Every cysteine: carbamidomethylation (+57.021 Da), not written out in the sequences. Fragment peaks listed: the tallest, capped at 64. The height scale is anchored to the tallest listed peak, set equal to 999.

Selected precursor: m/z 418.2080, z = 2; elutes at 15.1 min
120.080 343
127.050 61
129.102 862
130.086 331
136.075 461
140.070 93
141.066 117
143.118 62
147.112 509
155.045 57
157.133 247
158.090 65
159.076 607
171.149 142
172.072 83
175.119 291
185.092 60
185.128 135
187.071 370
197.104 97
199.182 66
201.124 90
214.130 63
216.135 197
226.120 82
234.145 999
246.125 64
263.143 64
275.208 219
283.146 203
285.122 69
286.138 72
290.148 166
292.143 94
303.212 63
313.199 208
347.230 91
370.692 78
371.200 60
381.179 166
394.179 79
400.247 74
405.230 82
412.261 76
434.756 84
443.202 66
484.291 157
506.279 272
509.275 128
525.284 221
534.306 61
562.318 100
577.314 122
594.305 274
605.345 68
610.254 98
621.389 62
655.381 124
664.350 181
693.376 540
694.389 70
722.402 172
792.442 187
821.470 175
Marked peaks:
m/z 175.119: y1
m/z 405.230: y3
m/z 506.279: y4
m/z 577.314: y5
m/z 664.350: y6
m/z 172.072: b2
m/z 158.090: y1-NH3
m/z 381.179: y7-NH3(2+)
m/z 155.045: b2-NH3
Best hit: GNSATMVR
Confidence: 90%
PTMs: none
Backbone bonds with an ion: 5 of 7
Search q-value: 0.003
Protein match: Mitochondrial coenzyme A transporter SLC25A42 (Slc25a42, Q8R0Y8)
Protein positions: 92-99
Taxon: Mus musculus
Neutral mass: 834.401 Da

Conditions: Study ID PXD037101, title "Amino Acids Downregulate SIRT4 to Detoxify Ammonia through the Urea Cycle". Organism of origin: Mus musculus. Recorded for this sample: material: liver; extract: carbamyl-lysine peptide immunoenrichment. The sample was digested using trypsin. Data were collected with HCD fragmentation on Orbitrap Fusion Lumos.